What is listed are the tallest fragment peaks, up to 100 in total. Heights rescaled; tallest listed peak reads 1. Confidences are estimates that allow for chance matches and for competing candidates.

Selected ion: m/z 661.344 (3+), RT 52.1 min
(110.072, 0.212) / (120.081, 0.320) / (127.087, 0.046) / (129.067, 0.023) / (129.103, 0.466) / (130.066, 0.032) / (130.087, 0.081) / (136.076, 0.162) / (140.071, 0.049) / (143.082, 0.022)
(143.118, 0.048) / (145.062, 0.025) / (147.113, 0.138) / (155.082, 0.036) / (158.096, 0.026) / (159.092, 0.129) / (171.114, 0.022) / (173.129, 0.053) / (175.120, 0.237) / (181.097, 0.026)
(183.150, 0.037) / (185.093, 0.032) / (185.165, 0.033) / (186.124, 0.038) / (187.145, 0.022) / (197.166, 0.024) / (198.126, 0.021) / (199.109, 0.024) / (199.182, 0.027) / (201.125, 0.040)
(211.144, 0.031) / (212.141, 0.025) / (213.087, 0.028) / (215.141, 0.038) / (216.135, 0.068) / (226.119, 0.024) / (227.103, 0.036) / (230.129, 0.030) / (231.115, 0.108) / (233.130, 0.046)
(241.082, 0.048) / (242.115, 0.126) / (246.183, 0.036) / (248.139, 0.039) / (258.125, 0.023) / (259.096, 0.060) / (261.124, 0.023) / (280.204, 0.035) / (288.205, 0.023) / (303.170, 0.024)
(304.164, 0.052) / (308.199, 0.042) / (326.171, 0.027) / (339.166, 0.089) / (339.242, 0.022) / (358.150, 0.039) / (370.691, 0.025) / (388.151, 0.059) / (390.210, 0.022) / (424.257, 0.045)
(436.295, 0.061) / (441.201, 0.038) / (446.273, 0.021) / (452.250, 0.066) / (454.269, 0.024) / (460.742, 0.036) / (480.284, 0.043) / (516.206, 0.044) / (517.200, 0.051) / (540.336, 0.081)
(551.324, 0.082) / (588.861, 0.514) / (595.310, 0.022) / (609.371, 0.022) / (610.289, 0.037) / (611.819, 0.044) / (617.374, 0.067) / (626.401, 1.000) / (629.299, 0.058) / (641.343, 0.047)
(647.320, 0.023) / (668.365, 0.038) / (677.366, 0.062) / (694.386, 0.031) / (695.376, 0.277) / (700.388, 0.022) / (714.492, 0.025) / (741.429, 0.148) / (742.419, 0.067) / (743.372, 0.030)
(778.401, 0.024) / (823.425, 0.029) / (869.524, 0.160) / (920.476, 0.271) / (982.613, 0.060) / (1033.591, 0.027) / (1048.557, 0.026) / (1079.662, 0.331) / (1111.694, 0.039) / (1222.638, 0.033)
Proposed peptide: QFEEILSSKPEVDSFVK
Confidence in the match: 0.99
Not ruled out: none
Calculated mass: 1981.0044 Da | Share of listed intensity explained: 24% | Bond coverage: 9 of 16 | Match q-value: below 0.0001 | Precursor neutral mass: 1981.010 Da
Identified fragments:
y1 +K: 147.113
y2 +V: 246.183
y4 +SF: 480.284
y5 +D: 595.310
y6 +V: 694.386
y7 +E: 823.425
y8 +P: 920.476
y8^2: 460.742
y11 +SSK: 1222.638
y11^2: 611.819
y12^2 +L: 668.365
y1-H2O: 129.103
y1-NH3: 130.087
b2-H2O: 258.125
b3-NH3: 388.151
b4-H2O: 516.206
b4-NH3: 517.200
b5-H2O: 629.299
a2: 248.139
imm. F: 120.081

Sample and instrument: Proteolysis was carried out with trypsin. Fragmentation by HCD.